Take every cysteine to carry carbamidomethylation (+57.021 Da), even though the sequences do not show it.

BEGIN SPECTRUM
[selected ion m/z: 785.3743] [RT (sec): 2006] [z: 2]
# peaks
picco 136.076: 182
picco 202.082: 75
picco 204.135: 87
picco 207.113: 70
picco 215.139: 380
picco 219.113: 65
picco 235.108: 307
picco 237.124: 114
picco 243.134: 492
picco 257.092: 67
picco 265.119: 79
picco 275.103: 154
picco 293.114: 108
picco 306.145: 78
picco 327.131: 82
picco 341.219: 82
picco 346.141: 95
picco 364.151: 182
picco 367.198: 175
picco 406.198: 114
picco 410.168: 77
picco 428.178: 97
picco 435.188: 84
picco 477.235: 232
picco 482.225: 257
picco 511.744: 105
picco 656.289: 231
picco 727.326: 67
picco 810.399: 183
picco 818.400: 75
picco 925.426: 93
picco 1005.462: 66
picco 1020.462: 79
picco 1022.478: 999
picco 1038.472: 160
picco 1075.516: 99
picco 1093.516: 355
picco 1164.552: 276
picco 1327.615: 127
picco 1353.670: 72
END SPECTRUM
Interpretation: unidentified
Precursor neutral mass: 1568.734 Da

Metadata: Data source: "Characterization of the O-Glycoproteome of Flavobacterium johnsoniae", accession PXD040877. Organism of origin: Flavobacterium johnsoniae UW101. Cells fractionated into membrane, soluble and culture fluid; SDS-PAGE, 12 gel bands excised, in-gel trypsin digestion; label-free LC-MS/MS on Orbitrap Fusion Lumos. Sample details: strain: UW101; extract: SDS-PAGE gel bands, trypsin digest. Digestion protease: trypsin. What were the spectra measured on? Orbitrap Fusion Lumos.